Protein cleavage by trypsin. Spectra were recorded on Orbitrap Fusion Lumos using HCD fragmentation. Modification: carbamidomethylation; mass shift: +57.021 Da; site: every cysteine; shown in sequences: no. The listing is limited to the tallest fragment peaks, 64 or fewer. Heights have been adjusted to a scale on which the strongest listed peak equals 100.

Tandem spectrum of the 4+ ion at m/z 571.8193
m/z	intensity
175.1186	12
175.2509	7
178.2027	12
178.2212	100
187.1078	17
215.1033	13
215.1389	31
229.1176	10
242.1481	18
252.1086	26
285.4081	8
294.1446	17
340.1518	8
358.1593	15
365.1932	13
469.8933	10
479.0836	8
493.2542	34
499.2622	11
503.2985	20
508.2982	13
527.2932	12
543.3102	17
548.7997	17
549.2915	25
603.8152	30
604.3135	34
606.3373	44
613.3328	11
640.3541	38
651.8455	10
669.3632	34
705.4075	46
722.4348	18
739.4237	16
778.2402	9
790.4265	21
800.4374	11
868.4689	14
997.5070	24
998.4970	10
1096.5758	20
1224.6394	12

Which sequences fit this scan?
{"NHIQLVK[GG]LQVEEVHQLSR": "99%"}

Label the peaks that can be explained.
[(175.1186, "y1 +R"), (503.2985, "y4 +QLS"), (640.3541, "y5 +H"), (739.4237, "y6 +V"), (868.4689, "y7 +E"), (997.5070, "y8 +E"), (499.2622, "y8^2"), (1096.5758, "y9 +V"), (548.7997, "y9^2"), (1224.6394, "y10 +Q"), (669.3632, "y11^2 +L"), (790.4265, "y12^2 +K[GG]"), (527.2932, "y12^3"), (543.3102, "y17^4"), (252.1086, "b2 +NH"), (365.1932, "b3 +I"), (493.2542, "b4 +Q"), (606.3373, "b5 +L"), (705.4075, "b6 +V"), (603.8152, "y10-H2O^2"), (604.3135, "y10-NH3^2"), (229.1176, "internal VE"), (340.1518, "internal VEE-H2O"), (358.1593, "internal VEE")]